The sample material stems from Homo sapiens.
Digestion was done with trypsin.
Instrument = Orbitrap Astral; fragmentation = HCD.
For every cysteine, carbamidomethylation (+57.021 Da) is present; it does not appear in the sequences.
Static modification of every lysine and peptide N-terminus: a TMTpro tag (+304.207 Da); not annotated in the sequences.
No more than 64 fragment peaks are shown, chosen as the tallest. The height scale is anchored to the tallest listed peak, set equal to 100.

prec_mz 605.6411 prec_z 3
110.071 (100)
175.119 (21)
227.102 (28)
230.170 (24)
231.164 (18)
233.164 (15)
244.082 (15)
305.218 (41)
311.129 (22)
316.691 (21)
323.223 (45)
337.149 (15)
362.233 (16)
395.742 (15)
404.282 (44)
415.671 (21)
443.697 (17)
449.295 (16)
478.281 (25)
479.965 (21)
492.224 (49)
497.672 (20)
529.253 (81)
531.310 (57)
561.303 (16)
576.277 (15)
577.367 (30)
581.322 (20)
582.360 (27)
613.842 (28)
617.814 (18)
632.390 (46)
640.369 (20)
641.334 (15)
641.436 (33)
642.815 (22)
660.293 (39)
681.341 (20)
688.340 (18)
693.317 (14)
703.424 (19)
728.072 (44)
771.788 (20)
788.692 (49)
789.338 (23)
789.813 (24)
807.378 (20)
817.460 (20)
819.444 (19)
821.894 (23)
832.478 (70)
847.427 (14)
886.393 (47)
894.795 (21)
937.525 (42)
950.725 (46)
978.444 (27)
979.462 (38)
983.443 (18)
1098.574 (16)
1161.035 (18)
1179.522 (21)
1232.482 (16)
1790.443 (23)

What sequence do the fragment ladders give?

The precursor at m/z 605.6411, charge 3+, has a neutral mass of 1813.901 Da.

y series (read from the C-terminus; start 19.018, water plus a proton):
y1 175.119: +156.101 = R
y ion 529.253: +354.134 = an unresolved gap
y ion 660.293: +131.040 = M
y ion 789.338: +129.045 = E
y ion 886.393: +97.055 = P
y ion 983.443: +97.050 = P
Subtract the last y ion from the whole peptide (MH+): 831.47 = an unresolved gap

Reading from the N-terminal end, the b series starts at a proton (1.007):
b1 404.282: +403.275 = V with the terminal +304.21
b3 632.390: +228.108 = possibly D + L/I, or E + V, or M + P
b4 703.424: +71.034 = A
b5 832.478: +129.054 = E

Sequence with mass gaps: V(228.108 Da)AEPPEM(354.134 Da)R.

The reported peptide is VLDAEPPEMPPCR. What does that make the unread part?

Gap 228.108 -> LD (228.111)
Gap 354.134 -> PPC[Carbamidomethyl] (354.136)
Its calculated mass is 1813.903 Da, and the precursor gives 1813.901.

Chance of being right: 99%
Annotated peaks: y1 = 175.119, b1 = 404.282, y7^2+ = 443.697, y8^2+ = 492.224, y4 = 529.253, b3 = 632.390, y5 = 660.293, b4 = 703.424, y6 = 789.338, b5 = 832.478, y7 = 886.393, y8 = 983.443